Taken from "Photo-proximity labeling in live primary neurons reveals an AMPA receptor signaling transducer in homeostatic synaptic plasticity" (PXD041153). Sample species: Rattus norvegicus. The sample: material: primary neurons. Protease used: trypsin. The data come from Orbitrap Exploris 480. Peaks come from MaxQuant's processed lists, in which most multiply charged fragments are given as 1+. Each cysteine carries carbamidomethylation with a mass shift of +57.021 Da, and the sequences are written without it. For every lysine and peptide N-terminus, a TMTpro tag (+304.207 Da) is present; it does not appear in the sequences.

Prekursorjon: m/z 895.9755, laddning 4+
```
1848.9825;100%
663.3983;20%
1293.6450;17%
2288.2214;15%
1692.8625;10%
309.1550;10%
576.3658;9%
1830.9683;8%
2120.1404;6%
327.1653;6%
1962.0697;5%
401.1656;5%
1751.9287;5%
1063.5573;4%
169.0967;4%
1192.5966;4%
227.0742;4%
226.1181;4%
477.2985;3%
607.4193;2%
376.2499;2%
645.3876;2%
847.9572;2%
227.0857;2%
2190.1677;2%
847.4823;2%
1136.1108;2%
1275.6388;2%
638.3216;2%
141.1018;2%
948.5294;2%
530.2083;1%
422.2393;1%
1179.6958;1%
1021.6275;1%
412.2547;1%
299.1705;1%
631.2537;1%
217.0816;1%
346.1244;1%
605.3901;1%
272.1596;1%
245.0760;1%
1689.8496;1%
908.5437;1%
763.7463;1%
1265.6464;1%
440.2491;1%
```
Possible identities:
- ATVSPSTDETPAGTLPGGSFSHSALSVDRK (99%)
Precursor mass error: +1.8 ppm
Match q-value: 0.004
Precursor neutral mass: 3579.873 Da
Fragment matches: PA-CO internal = 141.1018; PA internal = 169.0967; TD internal = 217.0816; PAG internal = 226.1181; DE internal = 245.0760; GTL internal = 272.1596; TPAG internal = 327.1653; TDE internal = 346.1244; b1 = 376.2499; PSTD internal = 401.1656; PAGTL internal = 440.2491; b2 = 477.2985; PSTDE internal = 530.2083; b3 = 576.3658; y2 = 607.4193; PSTDET internal = 631.2537; b4-H2O = 645.3876; b4 = 663.3983; b6 = 847.4823; y13^2 = 847.9572; y5 = 908.5437; b7 = 948.5294; y6 = 1021.6275; b8 = 1063.5573; y20-NH3^2 = 1136.1108; y8 = 1179.6958; b9 = 1192.5966; a10 = 1265.6464; b10-H2O = 1275.6388; b10 = 1293.6450; y14 = 1751.9287; y15-H2O = 1830.9683; y15 = 1848.9825; y16 = 1962.0697; y18 = 2120.1404; y20 = 2288.2214